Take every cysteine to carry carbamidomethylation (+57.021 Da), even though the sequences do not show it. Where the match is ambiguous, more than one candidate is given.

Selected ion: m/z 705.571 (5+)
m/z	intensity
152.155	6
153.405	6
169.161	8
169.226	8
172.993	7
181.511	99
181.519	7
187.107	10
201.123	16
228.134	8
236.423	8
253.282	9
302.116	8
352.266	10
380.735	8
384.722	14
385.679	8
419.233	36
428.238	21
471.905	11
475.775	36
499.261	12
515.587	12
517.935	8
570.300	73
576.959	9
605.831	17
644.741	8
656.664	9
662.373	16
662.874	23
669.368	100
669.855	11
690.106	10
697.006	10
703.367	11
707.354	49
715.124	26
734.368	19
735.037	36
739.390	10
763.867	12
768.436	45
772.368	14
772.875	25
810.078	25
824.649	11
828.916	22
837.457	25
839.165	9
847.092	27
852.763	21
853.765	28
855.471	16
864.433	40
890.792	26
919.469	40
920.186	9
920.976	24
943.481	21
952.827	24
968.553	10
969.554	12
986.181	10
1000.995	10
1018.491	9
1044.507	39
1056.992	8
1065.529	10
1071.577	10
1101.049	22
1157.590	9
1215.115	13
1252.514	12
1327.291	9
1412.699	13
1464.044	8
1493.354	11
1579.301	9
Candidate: RVNEAVVSLQNLLSCLALMPEDKPMPWKER
Estimated confidence: 99%
Chemical formula: C154H255N43O45S3
Theoretical neutral mass: 3522.8149 Da
Share of listed intensity explained: 57%
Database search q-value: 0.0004
Taxon: Chlamydomonas reinhardtii
Measured neutral mass: 3522.819 Da
Stretches of unproven order: R1-E4, P20-D22, P24-R30
Interpreted peaks: 943.48 [y7], 1071.58 [y8], 1412.70 [y11], 772.37 [y12++], 828.92 [y13++], 864.43 [y14++], 920.98 [y15++], 1001.00 [y16++], 1044.51 [y17++], 1101.05 [y18++], 734.37 [y18+++], 1157.59 [y19++], 810.08 [y20+++], 852.76 [y21+++], 919.47 [y23+++], 499.26 [b4], 570.30 [b5], 669.37 [b6], 768.44 [b7], 384.72 [b7++], 855.47 [b8], 428.24 [b8++], 968.55 [b9], 605.83 [b11++], 662.37 [b12++], 763.87 [y12-NH3++], 837.46 [b8-H2O], 419.23 [b8-H2O++], 475.78 [b9-H2O++], 187.11 [int VS], 201.12 [int SL], 228.13 [int NL], 662.87 [b12++ isotope], 772.88 [y12++ isotope], 969.55 [b9 isotope]

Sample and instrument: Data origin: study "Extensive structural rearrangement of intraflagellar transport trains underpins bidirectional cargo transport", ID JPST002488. The sample is from Chlamydomonas reinhardtii. The sample: strain: CC-4422 (dhc1b-3, mt+); genotype: dhc1b-3 temperature-sensitive dynein-2 heavy chain mutant; material: cilia; treatment: 34 °C for 10 hours, in situ DSSO cross-linking; medium: Tris-acetate-phosphate (TAP); extract: DSSO cross-linked peptides, size exclusion chromatography fraction; fraction: SEC A4. The sample was digested using trypsin. MS used: Orbitrap Eclipse.